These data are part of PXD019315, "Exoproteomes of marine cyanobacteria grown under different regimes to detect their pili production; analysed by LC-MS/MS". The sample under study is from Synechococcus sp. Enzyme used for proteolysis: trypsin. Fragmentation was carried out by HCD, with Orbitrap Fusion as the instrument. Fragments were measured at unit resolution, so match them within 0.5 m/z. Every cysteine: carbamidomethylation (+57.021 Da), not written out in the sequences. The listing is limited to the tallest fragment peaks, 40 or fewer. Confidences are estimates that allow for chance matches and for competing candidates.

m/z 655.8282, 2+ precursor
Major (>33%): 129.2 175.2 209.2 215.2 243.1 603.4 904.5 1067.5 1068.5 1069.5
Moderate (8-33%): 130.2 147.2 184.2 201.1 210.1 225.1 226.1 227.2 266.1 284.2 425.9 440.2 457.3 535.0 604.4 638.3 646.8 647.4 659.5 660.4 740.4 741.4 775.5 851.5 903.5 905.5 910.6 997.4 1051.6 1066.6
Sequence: ELAEQHYGVHK - 99%
Elemental formula: C58H87N17O18
Monoisotopic mass: 1309.6415 Da
Error: +0.3 ppm
Observed mass: 1309.642 Da
Order not shown by the fragments: E1-L2, E4-Q5, G8-V9
Fragment matches: 147.2 = y1 | 284.2 = y2 | 440.2 = y4 | 603.4 = y5 | 740.4 = y6 | 997.4 = y8 | 1068.5 = y9 | 535.0 = y9^2 | 243.1 = b2 | 266.1 = y2-H2O | 851.5 = y7-NH3 | 1051.6 = y9-NH3 | 225.1 = b2-H2O | 215.2 = a2 | 646.8 = precursor-H2O^2 | 604.4 = y5 isotope | 1069.5 = y9 isotope